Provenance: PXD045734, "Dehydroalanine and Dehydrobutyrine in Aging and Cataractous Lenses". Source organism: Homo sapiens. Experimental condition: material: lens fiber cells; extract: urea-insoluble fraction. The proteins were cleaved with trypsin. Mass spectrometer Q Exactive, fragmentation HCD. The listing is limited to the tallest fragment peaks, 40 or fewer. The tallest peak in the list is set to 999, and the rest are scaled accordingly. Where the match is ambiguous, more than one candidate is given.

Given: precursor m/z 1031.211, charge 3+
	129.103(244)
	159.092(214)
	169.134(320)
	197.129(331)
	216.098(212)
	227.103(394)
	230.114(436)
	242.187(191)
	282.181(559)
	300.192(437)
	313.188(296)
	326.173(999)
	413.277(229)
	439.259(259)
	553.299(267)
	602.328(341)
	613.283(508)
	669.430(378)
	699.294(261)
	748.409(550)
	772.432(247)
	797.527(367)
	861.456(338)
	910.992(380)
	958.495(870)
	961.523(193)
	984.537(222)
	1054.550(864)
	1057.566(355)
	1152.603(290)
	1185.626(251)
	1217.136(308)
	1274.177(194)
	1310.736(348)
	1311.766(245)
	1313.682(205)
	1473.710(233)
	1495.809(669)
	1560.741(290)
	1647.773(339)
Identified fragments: 984.54 -> y9; 300.19 -> b3 +LSV; 413.28 -> b4 +L; 669.43 -> b7 +KGA; 797.53 -> b8 +K; 1310.74 -> b13; 1495.81 -> b15 +GQ; 748.41 -> b15^2; 861.46 -> b17^2 +PE; 910.99 -> b18^2 +V; 961.52 -> b19^2 +T; 1054.55 -> b21^2 +GE; 1152.60 -> b23^2 +PV; 1217.14 -> b24^2 +E; 313.19 -> y3-18; 282.18 -> b3-18; 169.13 -> internal PV-28; 197.13 -> internal PV; 216.10 -> internal NT; 227.10 -> internal PE; 230.11 -> internal TQ; 242.19 -> internal LK; 326.17 -> internal PEV; 439.26 -> internal PVEL; 553.30 -> internal PVELN; 613.28 -> internal PEVTGE
Top candidate: LSVLKGAKPDVSN(+0.98)GQPEVTGEPVELNTQAL
Probability: 0.85
Other candidates: none found
Modifications: deamidation on N13
Matched intensity: 71%
Bonds covered: 12 of 29
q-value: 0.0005
Protein match: Lens fiber major intrinsic protein (MIP, P30301)
Residues: 234-263
Protein's organism: Homo sapiens
Residues whose order the peaks leave open: L1-V3, K5-A7, P9-N13, G14-Q15, P16-E17, G20-E21, P22-V23, L25-L30